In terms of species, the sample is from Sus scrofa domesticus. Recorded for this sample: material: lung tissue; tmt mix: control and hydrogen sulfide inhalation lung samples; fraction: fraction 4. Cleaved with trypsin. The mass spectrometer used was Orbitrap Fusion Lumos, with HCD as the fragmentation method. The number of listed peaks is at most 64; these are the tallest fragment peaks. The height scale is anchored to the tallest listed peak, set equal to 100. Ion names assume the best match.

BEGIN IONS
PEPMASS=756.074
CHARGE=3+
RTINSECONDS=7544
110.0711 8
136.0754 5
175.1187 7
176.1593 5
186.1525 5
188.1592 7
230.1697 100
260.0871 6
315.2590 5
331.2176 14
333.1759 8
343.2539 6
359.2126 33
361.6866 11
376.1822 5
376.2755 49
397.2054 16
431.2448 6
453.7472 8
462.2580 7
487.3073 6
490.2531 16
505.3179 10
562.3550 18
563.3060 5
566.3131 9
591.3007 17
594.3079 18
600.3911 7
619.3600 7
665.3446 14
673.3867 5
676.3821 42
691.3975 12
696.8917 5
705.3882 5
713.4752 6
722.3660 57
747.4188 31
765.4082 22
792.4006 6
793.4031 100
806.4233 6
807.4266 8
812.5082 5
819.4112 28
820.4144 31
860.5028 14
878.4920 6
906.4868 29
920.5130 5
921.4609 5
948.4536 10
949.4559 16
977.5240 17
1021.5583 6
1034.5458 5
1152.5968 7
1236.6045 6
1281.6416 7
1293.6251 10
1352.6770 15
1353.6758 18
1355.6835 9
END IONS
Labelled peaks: 376.28 [y1], 505.32 [y2], 619.36 [y3], 676.38 [y4], 747.42 [y5], 860.50 [y6], 431.24 [b3], 594.31 [b4], 665.34 [b5], 722.37 [b6], 793.40 [b7], 906.49 [b8], 977.52 [b9], 1034.55 [b10], 1236.60 [b12], 1293.63 [b13], 487.31 [y2-H2O], 566.31 [a4], 765.41 [a7], 878.49 [a8], 260.09 [internal GSD], 136.08 [immonium Y], 230.17 [tag ion]
Putative peptide: [+229.1629]-SGGYAGALAGSDGLLAGNEK[+229.1629]
Confidence in the match: firm
Explained intensity: 57%
Bonds covered: 16 of 19
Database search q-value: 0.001
Measured neutral mass: 2265.200 Da